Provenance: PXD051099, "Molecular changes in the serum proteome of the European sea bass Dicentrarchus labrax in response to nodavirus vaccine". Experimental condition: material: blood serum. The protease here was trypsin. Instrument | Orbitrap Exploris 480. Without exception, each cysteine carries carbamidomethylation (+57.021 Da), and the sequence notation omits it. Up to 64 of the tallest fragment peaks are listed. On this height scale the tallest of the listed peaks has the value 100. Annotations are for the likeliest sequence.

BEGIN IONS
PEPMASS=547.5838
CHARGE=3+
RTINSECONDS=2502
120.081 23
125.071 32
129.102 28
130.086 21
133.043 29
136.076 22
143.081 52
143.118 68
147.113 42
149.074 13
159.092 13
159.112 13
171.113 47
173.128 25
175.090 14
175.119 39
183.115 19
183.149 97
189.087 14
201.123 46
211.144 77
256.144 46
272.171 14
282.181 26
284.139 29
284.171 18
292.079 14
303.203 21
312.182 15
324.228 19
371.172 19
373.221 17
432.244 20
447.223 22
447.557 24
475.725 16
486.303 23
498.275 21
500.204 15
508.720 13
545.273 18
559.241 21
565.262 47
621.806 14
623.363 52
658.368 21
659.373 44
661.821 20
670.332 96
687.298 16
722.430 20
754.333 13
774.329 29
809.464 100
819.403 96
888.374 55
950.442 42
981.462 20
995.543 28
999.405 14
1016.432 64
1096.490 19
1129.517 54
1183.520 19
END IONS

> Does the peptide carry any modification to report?
None.

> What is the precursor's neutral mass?
The expression (m/z − 1.00728) × 3 evaluates to 1639.730 Da.

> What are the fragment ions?
mz,ion
120.081,F immonium
129.102,y1-H2O
130.086,y1-NH3
133.043,C(cam) immonium
136.076,Y immonium
143.118,a2
147.113,y1
171.113,b2
284.171,y2
658.368,y5
981.462,y7
1096.490,y8
1183.520,y9

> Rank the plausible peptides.
VAADTSDCYLNFHK (secure, 99%)
Another precursor seems to contribute: LSVPIIQNSQCSHR, charge 3, m/z 546.95; its peaks: y1 175.119, b2 201.123, y4 559.241, y5 687.298, y6 774.329, y7 888.374, y8 1016.432, y9 1129.517